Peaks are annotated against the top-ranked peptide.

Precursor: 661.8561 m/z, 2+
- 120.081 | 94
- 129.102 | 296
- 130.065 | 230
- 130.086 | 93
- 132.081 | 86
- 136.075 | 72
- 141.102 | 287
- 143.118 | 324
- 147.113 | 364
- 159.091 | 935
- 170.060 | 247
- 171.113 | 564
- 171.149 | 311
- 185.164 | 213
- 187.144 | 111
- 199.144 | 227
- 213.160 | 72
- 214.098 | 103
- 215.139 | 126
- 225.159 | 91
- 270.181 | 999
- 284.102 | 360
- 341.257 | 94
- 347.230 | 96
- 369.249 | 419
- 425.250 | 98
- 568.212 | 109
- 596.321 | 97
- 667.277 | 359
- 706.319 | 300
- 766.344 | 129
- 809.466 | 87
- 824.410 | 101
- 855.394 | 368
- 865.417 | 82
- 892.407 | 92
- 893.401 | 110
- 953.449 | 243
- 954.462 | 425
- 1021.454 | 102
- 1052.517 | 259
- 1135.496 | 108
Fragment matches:
m/z 425.250: y4
m/z 855.394: y9
m/z 954.462: y10
m/z 171.113: b2
m/z 270.181: b3
m/z 369.249: b4
m/z 824.410: b9-NH3
m/z 143.118: a2
m/z 341.257: a4
Interpretation: AVVVVGDSNGHVGL (fairly confident)
Theoretical neutral mass: 1321.6990 Da | Matched intensity: 34% | Backbone bonds with an ion: 5 of 13 | Protein: Small ribosomal subunit protein uS5 (RPS2, P25443) | Cleavage: one end was not made by the enzyme | Order not shown by the fragments: A1-V2, G6-G10, H11-L14

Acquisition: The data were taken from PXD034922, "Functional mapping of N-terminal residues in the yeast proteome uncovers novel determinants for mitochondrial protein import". The origin of the sample is Saccharomyces cerevisiae. Proteins were cut into peptides with trypsin. Data were collected with HCD fragmentation on Q Exactive.